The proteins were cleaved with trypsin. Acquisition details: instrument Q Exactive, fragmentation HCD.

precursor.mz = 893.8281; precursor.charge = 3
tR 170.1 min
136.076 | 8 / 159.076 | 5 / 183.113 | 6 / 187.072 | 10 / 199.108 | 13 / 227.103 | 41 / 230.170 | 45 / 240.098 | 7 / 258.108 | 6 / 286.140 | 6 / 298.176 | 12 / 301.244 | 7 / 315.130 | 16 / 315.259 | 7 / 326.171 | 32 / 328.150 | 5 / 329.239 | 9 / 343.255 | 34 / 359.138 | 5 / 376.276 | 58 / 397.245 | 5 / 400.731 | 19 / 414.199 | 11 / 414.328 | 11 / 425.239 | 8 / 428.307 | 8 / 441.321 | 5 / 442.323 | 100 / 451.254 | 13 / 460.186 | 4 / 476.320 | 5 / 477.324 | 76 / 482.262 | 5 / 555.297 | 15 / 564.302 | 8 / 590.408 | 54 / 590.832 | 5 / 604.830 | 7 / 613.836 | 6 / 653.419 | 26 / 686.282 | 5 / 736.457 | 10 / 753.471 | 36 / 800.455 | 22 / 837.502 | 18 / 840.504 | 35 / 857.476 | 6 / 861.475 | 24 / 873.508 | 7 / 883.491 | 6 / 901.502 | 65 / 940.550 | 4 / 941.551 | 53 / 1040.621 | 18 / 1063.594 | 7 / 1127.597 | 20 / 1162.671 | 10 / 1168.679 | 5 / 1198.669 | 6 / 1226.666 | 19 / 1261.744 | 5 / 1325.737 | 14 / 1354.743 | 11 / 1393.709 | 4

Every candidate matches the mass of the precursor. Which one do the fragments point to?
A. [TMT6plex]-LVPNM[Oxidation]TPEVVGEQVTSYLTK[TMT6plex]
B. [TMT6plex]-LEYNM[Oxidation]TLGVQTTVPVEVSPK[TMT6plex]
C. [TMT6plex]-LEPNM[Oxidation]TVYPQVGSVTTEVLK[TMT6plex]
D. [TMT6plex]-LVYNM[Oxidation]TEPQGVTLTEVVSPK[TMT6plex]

A, sequence [TMT6plex]-LVPNM[Oxidation]TPEVVGEQVTSYLTK[TMT6plex].

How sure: very high
Peak assignments: 136.076 Imm-Y; 159.076 GE-CO internal; 187.072 GE internal; 199.108 TP internal; 227.103 PE internal; 230.170 cleaved tag; 240.098 EQ-H2O internal; 258.108 EQ internal; 286.140 VGE internal; 315.130 GEQ internal; 315.259 a(1); 326.171 PEV internal; 328.150 TPE internal; 343.255 b(1); 359.138 PNM[Oxidation] internal; 376.276 y(1); 414.199 VGEQ internal; 414.328 a(2); 425.239 PEVV internal; 442.323 b(2); 460.186 PNM[Oxidation]T internal; 477.324 y(2); 482.262 PEVVG internal; 590.408 y(3); 653.419 b(4); 686.282 PNM[Oxidation]TPE internal; 736.457 b(5)-CH4SO; 753.471 y(4); 800.455 b(5); 837.502 b(6)-CH4SO; 840.504 y(5); 873.508 a(6); 883.491 b(6)-H2O; 901.502 b(6); 941.551 y(6); 1040.621 y(7); 1063.594 b(8)-CH4SO; 1127.597 b(8); 1162.671 b(9)-CH4SO; 1168.679 y(8); 1198.669 a(9); 1226.666 b(9); 1261.744 b(10)-CH4SO; 1325.737 b(10); 1354.743 y(10)